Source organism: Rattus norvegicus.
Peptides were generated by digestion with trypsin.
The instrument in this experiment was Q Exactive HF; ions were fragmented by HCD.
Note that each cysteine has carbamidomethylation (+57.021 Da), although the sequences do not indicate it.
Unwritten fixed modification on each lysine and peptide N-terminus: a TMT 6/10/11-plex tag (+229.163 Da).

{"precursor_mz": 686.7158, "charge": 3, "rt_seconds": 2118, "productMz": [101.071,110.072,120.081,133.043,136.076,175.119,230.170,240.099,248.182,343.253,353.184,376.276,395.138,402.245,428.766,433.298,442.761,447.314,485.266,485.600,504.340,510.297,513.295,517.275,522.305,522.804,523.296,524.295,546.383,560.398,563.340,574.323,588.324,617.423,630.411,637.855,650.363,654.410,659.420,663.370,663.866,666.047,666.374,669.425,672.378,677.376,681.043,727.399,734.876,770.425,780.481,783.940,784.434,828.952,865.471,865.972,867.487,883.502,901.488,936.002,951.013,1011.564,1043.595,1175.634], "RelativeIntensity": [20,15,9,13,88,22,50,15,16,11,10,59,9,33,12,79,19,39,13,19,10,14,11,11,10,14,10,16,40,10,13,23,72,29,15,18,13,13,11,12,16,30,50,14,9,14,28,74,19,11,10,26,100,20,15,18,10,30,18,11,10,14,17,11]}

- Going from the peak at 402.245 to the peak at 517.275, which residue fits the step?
  Here the gap is 115.030, a match for aspartate (D) with its residue mass of 115.027.

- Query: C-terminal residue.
  R, that is, arginine.

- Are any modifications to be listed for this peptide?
  No.

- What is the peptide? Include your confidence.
  RIEQQYQVGPLDLNR
Posterior probability: 0.99
Other possibilities: -

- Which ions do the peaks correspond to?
  y1 (175.119); y3 (402.245); y4 (517.275); y7 (784.434); y8 (883.502); y9 (1011.564); b5^2 (442.761); b6^2 (524.295); b7 (1175.634); b7^2 (588.324); b8^2 (637.855); b9^2 (666.374); b12^2 (828.952); b5-17 (867.487); prec-17^3 (681.043); imm. Q (101.071); imm. Y (136.076); whole tag (230.170)

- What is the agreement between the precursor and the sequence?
  The computed m/z is 686.7146; the error is therefore +1.7 ppm.

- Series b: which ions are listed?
  b5, b6, b7, b8, b9 and b12.

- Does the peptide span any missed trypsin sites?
  1, on the C-terminal side of R1.

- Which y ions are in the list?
  y1, y3, y4, y7, y8 and y9.